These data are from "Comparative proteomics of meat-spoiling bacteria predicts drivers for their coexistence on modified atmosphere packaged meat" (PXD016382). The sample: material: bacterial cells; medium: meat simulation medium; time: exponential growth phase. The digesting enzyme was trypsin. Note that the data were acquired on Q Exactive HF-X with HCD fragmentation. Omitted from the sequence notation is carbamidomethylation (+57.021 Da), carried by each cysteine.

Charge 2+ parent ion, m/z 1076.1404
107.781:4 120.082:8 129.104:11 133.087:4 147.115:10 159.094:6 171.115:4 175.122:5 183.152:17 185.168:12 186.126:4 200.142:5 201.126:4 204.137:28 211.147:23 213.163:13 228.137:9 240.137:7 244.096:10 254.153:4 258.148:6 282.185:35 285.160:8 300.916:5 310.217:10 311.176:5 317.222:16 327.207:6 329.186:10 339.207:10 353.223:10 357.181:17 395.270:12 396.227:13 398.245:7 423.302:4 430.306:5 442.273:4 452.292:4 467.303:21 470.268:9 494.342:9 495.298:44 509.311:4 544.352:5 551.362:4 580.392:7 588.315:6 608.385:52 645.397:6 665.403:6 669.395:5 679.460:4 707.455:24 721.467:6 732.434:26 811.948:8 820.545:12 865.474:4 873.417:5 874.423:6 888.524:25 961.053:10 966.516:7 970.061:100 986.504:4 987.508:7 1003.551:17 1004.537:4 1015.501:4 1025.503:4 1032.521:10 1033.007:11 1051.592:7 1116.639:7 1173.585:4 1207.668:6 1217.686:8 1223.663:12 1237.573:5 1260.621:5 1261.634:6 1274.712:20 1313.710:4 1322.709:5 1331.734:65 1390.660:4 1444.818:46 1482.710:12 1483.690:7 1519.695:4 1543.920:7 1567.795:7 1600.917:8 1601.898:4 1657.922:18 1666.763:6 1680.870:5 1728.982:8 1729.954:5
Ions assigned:
mz,ion
970.061,y21(2+)
1331.734,y14
608.385,b7
1444.818,y15
495.298,int(PLAGGV)
282.185,int(PLA)
204.137,y2
732.434,y7
888.524,y9
707.455,b8
211.147,int(PL)
1274.712,y13
1657.922,y18
1003.551,y10
183.152,int(PL-28)
317.222,y3
213.163,b2
396.227,int(PLAGG)
185.168,a2
820.545,b9
129.104,y1-18
329.186,int(TNL)
961.053,y21-18(2+)
147.115,y1
310.217,b3
339.207,int(PLAG)
494.342,b5
228.137,int(NL)
1217.686,y12
1600.917,y17
285.160,int(AGGV)
1728.982,y19
580.392,a7
398.245,int(NLIG)
1116.639,y11
327.207,int(GGVI)
645.397,y6
544.352,y5
311.176,int(TNL-18)
430.306,y4
200.142,int(NL-28)
171.115,int(IG)
551.362,b6
679.460,a8
423.302,b4
1313.710,y14-18
442.273,int(TNLI)
186.126,y2-18
Matches:
* LVPLAGGVIGGTIDGVSTNLIGK (99%)
PTMs: none | Monoisotopic mass: 2150.2311 Da | Precursor mass error: +16.3 ppm | Matched intensity: 70% | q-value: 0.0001 | Species: Carnobacterium maltaromaticum | Precursor neutral mass: 2150.266 Da